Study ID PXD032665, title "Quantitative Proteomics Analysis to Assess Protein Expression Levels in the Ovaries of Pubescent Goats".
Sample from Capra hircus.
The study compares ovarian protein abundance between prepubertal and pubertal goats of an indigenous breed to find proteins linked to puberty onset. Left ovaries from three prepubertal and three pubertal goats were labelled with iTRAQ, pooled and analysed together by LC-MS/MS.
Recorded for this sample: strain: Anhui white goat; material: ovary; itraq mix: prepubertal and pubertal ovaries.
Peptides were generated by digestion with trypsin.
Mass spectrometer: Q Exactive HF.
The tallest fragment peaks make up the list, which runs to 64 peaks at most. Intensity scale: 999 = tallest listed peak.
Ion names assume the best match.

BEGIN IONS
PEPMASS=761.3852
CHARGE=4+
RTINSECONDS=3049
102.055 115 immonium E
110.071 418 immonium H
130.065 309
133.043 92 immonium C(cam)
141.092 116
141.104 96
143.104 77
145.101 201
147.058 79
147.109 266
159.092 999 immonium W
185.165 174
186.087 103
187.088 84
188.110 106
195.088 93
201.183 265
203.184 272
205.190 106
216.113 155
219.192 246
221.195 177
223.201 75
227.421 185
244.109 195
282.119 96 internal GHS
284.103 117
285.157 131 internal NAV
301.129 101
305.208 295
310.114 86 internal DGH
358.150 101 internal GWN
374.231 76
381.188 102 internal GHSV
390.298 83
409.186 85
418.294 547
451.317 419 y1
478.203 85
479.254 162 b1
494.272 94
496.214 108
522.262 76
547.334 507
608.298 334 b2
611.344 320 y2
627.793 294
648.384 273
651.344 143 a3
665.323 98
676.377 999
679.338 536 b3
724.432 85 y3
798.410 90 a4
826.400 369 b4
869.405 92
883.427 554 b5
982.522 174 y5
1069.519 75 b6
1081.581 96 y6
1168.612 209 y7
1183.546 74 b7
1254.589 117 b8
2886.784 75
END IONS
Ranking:
* [+304.2054]-C[+71.0371]EAFGWNAVIVDGHSVEELC[+57.0215]K[+304.2054] (prob. 0.90)
Source protein: Transketolase (TKT, A0A8C2SJN3)
Stretches of unproven order: V9-H14